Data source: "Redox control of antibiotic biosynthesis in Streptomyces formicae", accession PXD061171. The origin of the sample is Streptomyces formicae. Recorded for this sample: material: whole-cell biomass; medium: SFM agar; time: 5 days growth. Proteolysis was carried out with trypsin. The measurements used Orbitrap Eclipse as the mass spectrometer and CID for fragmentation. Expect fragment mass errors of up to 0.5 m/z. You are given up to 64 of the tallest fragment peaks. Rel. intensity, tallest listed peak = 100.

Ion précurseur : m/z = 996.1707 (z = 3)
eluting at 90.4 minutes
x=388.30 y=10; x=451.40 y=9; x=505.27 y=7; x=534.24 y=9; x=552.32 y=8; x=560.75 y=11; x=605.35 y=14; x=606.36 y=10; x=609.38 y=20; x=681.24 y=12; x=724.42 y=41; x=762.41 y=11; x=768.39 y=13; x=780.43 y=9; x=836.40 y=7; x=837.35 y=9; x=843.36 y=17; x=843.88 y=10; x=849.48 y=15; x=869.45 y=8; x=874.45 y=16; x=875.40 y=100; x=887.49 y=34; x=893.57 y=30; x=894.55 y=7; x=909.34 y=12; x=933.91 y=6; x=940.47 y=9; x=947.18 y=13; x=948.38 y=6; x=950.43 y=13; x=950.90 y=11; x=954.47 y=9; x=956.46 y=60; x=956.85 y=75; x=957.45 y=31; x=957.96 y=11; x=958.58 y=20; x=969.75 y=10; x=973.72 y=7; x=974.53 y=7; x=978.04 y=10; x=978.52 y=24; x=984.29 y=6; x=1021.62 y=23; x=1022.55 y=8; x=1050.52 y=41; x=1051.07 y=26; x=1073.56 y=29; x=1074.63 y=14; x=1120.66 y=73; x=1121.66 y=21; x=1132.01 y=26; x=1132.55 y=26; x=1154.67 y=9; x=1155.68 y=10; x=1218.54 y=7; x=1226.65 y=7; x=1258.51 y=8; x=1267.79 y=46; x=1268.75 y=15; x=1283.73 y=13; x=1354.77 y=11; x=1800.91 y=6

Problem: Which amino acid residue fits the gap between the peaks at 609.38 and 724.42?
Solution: Observed difference: 115.04. Matching residue: aspartate (D). Residue mass: 115.03.

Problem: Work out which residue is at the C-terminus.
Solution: T, that is, threonine.

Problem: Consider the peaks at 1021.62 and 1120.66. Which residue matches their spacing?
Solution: Gap of 99.04 observed, consistent with residue mass 99.07 for valine (V).

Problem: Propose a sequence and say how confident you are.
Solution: (tmtpro)-SLTSSIQVFSDDTDLDAYDGK(tmtpro)T
Match confidence: near certain

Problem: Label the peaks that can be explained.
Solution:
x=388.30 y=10 n/a; x=451.40 y=9 n/a; x=505.27 y=7 b2; x=534.24 y=9 n/a; x=552.32 y=8 y2; x=560.75 y=11 n/a; x=605.35 y=14 n/a; x=606.36 y=10 n/a; x=609.38 y=20 y3; x=681.24 y=12 n/a; x=724.42 y=41 y4; x=762.41 y=11 b5-H2O; x=768.39 y=13 n/a; x=780.43 y=9 b5; x=836.40 y=7 n/a; x=837.35 y=9 n/a; x=843.36 y=17 b13 2+; x=843.88 y=10 n/a; x=849.48 y=15 n/a; x=869.45 y=8 y5-H2O; x=874.45 y=16 n/a; x=875.40 y=100 n/a; x=887.49 y=34 y5; x=893.57 y=30 b6; x=894.55 y=7 b6 13C; x=909.34 y=12 n/a; x=933.91 y=6 y14 2+; x=940.47 y=9 y6-H2O; x=947.18 y=13 n/a; x=948.38 y=6 n/a; x=950.43 y=13 n/a; x=950.90 y=11 n/a; x=954.47 y=9 n/a; x=956.46 y=60 n/a; x=956.85 y=75 n/a; x=957.45 y=31 n/a; x=957.96 y=11 n/a; x=958.58 y=20 y6; x=969.75 y=10 n/a; x=973.72 y=7 n/a; x=974.53 y=7 y15-H2O 2+; x=978.04 y=10 n/a; x=978.52 y=24 n/a; x=984.29 y=6 n/a; x=1021.62 y=23 b7; x=1022.55 y=8 b7 13C; x=1050.52 y=41 b17 2+; x=1051.07 y=26 n/a; x=1073.56 y=29 y7; x=1074.63 y=14 y7 13C; x=1120.66 y=73 b8; x=1121.66 y=21 b8 13C; x=1132.01 y=26 n/a; x=1132.55 y=26 b18 2+; x=1154.67 y=9 n/a; x=1155.68 y=10 n/a; x=1218.54 y=7 b20 2+; x=1226.65 y=7 n/a; x=1258.51 y=8 n/a; x=1267.79 y=46 b9; x=1268.75 y=15 b9 13C; x=1283.73 y=13 y9-H2O; x=1354.77 y=11 b10; x=1800.91 y=6 b14

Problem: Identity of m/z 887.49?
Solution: m/z 887.49 represents y5, namely the last 5 residues (YDGKT), charge 1+.

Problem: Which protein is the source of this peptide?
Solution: Uncharacterized protein (KY5_5610, A0A291QGE9), residues 6 to 27.

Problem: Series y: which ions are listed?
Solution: y2, y3, y4, y5, y6, y7 and y14.